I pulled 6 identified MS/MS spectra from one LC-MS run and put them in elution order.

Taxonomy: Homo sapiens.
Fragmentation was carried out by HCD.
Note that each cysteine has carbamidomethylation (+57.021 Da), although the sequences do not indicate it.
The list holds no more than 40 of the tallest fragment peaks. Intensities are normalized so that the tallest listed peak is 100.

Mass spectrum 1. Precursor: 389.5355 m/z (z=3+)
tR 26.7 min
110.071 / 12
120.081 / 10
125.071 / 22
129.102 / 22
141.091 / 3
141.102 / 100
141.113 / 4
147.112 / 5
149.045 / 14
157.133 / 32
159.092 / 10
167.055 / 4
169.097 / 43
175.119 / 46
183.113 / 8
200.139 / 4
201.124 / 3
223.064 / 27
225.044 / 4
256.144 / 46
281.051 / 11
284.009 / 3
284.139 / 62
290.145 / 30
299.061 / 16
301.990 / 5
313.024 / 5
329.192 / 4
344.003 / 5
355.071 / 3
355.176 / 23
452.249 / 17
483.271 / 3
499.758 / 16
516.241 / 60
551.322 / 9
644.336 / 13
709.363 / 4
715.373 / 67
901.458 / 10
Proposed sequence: APPWAKPEDR
Estimated confidence: 99%
Fragment matches:
mz,ion
175.12,y_1+
290.15,y_2+
516.24,y_4+
644.34,y_5+
715.37,y_6+
901.46,y_7+
499.76,y_8++
169.10,b_2+
141.10,a_2+
200.14,int(AK)
256.14,int(PW-CO)
284.14,int(PW)
355.18,int(PWA)
483.27,int(PWAK)
709.36,int(PWAKPE)
159.09,imm W

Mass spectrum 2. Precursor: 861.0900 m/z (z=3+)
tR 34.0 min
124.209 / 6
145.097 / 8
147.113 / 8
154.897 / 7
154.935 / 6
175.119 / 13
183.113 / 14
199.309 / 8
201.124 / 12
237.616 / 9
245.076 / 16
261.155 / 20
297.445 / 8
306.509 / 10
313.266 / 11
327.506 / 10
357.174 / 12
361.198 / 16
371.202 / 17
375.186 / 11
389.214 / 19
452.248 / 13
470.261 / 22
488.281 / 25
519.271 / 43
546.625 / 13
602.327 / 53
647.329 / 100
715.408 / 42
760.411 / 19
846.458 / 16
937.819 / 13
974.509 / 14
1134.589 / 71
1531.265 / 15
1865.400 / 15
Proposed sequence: (ac)-VFRGRMSMKEVDEQMLNVQNK
Estimated confidence: 90%
Fragment matches:
mz,ion
147.11,y_1+
261.16,y_2+
389.21,y_3+
488.28,y_4+
602.33,y_5+
715.41,y_6+
974.51,y_8+
371.20,y_3-H2O+
361.20,int(FRG)

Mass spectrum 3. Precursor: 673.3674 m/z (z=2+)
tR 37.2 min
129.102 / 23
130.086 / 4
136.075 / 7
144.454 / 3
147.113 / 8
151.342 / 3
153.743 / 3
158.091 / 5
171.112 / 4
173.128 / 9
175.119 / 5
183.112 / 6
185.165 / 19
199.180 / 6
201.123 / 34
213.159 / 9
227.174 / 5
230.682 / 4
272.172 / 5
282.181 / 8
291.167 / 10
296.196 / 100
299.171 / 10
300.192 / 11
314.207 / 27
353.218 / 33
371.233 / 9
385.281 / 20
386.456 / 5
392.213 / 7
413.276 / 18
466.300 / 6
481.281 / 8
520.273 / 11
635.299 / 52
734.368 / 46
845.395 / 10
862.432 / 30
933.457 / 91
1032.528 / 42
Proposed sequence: ISIVAQVDQTGSK
Estimated confidence: 99%
Fragment matches:
mz,ion
147.11,y_1+
291.17,y_3+
392.21,y_4+
520.27,y_5+
635.30,y_6+
734.37,y_7+
862.43,y_8+
933.46,y_9+
1032.53,y_10+
201.12,b_2+
314.21,b_3+
413.28,b_4+
129.10,y_1-H2O+
130.09,y_1-NH3+
845.40,y_8-NH3+
183.11,b_2-H2O+
296.20,b_3-H2O+
466.30,b_5-H2O+
173.13,a_2+
385.28,a_4+
171.11,int(VA)
185.17,int(IV-CO)
213.16,int(IV)
282.18,int(SIV-H2O)
299.17,int(VAQ)
300.19,int(SIV)

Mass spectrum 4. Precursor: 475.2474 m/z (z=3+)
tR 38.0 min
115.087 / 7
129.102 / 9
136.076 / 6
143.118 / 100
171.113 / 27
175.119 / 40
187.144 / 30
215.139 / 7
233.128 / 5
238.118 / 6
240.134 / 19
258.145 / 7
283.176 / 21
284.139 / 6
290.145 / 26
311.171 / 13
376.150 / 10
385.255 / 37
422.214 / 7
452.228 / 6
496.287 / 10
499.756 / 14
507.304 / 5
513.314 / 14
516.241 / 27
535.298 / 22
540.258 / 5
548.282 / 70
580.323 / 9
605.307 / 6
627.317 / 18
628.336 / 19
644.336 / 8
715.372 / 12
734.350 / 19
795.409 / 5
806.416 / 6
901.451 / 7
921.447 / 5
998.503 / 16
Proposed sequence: GLSAPPWAKPEDR
Estimated confidence: 99%
Fragment matches:
mz,ion
175.12,y_1+
290.15,y_2+
516.24,y_4+
644.34,y_5+
715.37,y_6+
901.45,y_7+
998.50,y_8+
499.76,y_8++
548.28,y_9++
627.32,y_11++
171.11,b_2+
258.15,b_3+
240.13,b_3-H2O+
311.17,b_4-H2O+
143.12,a_2+
284.14,int(PW)
452.23,int(APPW)
580.32,int(PPWAK)

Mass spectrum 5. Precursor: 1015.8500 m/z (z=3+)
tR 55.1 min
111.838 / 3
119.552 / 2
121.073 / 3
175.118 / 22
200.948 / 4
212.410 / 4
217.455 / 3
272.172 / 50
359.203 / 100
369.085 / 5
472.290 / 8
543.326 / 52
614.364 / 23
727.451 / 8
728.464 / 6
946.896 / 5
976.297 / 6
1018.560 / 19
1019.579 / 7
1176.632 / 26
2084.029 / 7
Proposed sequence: RVVQGMGQGTEGPGAVSWASAYQLAALSPR via the M+1 peak
Estimated confidence: 90%
Fragment matches:
mz,ion
175.12,y_1+
272.17,y_2+
359.20,y_3+
472.29,y_4+
543.33,y_5+
614.36,y_6+
727.45,y_7+
1018.56,y_9+
1176.63,y_11+

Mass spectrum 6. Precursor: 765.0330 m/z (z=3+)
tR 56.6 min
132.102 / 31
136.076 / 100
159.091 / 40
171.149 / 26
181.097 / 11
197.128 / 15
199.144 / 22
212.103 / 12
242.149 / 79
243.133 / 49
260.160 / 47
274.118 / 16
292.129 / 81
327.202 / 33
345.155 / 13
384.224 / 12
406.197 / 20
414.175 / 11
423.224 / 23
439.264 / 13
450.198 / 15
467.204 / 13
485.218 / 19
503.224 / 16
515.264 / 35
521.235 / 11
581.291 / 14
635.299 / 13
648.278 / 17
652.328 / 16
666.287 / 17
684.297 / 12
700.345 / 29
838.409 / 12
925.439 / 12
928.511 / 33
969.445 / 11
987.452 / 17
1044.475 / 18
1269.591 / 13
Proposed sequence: VVQGMGQGTEGPGAVSWASAYQL
Estimated confidence: 99%
Fragment matches:
mz,ion
132.10,y_1+
260.16,y_2+
423.22,y_3+
581.29,y_5+
652.33,y_6+
838.41,y_7+
925.44,y_8+
199.14,b_2+
327.20,b_3+
384.22,b_4+
515.26,b_5+
700.35,b_7+
987.45,b_10+
1044.48,b_11+
1269.59,b_14+
242.15,y_2-H2O+
243.13,y_2-NH3+
406.20,y_3-NH3+
635.30,y_6-NH3+
969.45,b_10-H2O+
171.15,a_2+
212.10,int(GPG)
274.12,int(SW)
292.13,int(YQ)
345.16,int(SWA)
450.20,int(SAYQ)
136.08,imm Y
159.09,imm W